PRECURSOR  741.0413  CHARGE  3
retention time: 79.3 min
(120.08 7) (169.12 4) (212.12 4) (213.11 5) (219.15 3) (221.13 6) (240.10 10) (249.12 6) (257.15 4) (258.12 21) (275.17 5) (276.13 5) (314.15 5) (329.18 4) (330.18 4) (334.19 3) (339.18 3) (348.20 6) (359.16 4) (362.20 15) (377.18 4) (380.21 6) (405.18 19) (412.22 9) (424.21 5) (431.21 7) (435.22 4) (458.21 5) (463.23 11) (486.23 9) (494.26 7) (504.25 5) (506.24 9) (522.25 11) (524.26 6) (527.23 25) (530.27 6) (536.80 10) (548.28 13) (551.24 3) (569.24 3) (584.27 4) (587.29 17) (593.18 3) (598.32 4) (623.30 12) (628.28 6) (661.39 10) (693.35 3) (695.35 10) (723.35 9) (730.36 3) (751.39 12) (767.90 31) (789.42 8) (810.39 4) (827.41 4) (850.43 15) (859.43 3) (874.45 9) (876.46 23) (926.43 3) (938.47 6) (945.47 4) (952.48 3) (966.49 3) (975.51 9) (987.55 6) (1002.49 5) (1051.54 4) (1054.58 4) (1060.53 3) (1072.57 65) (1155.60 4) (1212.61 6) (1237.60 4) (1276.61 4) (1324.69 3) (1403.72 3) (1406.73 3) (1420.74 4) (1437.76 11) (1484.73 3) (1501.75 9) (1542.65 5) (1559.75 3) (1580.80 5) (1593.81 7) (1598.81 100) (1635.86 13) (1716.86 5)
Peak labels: 120.08 = imm(F) | 221.13 = TF-CO internal | 249.12 = TF internal | 275.17 = y2+ | 329.18 = SQI internal | 362.20 = y3+ | 405.18 = b4-H2O+ | 412.22 = PVSQ internal | 435.22 = STFV internal | 494.26 = a5+ | 504.25 = b5-H2O+ | 522.25 = b5+ | 527.23 = PPQGM(+15.99) internal | 530.27 = y4-H2O+ | 536.80 = y9++ | 548.28 = y4+ | 623.30 = b6+ | 751.39 = y13++ | 789.42 = y6+ | 850.43 = y15++ | 859.43 = y7-NH3+ | 876.46 = y7+ | 945.47 = b9+ | 975.51 = y8+ | 1002.49 = b10+ | 1054.58 = y9-H2O+ | 1072.57 = y9+ | 1276.61 = y11+ | 1484.73 = y13-NH3+ | 1501.75 = y13+ | 1580.80 = y14-H2O+ | 1598.81 = y14+
Assignment: SSTFVTPPQGM(+15.99)PVSQIWSQK, 0.99
Calculated monoisotopic mass: 2220.0885 Da
Share of listed intensity explained: 54%
Bonds covered: 12 of 19
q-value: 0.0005
Neutral mass: 2220.102 Da
Residues the ladder does not order: S1-V5, P8-Q9, Q15-I16, Q19-K20

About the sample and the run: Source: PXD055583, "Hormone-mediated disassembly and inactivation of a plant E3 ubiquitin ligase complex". Species of origin: Arabidopsis thaliana. The study asks how the hormone abscisic acid (ABA) stabilizes its receptor PYL8 by affecting the assembly of CRL4-CDDD E3 ubiquitin ligase complexes and their association with the COP9 signalosome (CSN) in Arabidopsis. Proteomic analysis was used to identify proteins associated with these complexes. Digest: trypsin. Instrument for these spectra: TripleTOF 5600.